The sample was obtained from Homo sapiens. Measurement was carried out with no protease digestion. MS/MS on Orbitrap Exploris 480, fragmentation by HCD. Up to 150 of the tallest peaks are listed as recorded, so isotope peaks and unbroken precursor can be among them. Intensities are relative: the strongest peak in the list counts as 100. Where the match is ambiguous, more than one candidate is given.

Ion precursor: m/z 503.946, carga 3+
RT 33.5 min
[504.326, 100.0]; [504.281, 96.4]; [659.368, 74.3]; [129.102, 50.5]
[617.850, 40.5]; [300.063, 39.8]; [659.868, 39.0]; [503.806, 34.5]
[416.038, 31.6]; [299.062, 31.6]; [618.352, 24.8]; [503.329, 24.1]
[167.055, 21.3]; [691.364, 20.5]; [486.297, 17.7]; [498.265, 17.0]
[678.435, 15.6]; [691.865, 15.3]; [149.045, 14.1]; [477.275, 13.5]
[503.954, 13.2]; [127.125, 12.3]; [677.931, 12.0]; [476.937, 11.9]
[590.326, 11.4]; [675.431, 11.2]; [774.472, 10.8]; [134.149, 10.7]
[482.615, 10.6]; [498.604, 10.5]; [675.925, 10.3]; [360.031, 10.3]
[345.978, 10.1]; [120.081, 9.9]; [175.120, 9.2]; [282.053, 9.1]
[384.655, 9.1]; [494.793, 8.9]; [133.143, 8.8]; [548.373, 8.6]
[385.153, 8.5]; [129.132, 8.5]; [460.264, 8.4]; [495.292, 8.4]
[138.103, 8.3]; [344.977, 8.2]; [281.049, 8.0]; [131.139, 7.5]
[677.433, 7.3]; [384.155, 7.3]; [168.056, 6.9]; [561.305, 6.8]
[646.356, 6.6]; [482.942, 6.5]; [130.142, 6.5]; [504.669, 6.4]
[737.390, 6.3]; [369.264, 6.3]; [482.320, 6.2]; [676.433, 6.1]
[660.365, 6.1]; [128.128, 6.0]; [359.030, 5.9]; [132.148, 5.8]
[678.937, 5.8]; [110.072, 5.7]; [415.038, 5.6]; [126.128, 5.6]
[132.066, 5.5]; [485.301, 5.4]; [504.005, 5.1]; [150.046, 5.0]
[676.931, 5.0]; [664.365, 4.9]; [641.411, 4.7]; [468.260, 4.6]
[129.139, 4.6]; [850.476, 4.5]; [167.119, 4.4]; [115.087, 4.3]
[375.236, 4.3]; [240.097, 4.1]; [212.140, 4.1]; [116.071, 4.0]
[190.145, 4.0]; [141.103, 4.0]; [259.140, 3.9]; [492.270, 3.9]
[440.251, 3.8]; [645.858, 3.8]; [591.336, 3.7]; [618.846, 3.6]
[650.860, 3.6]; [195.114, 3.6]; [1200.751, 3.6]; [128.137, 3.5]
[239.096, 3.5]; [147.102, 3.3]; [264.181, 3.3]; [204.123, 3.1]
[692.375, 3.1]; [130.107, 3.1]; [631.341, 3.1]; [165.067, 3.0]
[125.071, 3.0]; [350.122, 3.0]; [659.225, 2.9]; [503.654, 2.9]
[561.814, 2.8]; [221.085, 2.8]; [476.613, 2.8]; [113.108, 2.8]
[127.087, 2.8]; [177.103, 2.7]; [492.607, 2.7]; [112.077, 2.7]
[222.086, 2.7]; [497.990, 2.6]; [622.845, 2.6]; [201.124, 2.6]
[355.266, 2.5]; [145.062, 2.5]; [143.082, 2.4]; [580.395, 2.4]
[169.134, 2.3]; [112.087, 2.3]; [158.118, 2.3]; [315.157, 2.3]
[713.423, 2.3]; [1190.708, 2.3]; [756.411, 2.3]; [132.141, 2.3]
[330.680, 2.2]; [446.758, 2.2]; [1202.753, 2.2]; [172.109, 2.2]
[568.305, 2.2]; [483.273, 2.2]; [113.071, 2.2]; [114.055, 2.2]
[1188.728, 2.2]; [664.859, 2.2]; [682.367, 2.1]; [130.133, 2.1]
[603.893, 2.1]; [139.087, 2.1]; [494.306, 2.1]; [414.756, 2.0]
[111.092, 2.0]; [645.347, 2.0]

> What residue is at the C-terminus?
That is arginine (R).

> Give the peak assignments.
imm. R-NH3: 112.09
imm. F: 120.08
y1: 175.12
b3^2: 195.11
b2-CH4SO: 212.14
y2-NH3: 259.14
b5^2: 330.68
y3: 375.24
b4-CH4SO: 440.25
precursor-CH4SO^3: 482.62
y9-H2O^2: 494.79
y9-H2O^2 13C: 495.29
precursor-NH3^3: 498.27
precursor-NH3^3 13C: 498.60
y10^2: 561.31
b10^2: 568.31
y6: 590.33
y11^2: 617.85
y11^2 13C: 618.35
y12-CH4SO^2: 659.37
y12-CH4SO^2 13C: 659.87
y12-CH4SO^2 13C2: 660.37
y12-H2O^2: 682.37
y12^2: 691.36
y12^2 13C: 691.87
y7: 737.39
b6-NH3: 756.41
y8: 850.48

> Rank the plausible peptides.
KM[+15.9949]IDRIFSGAVTR
Reliability: very strong, 99%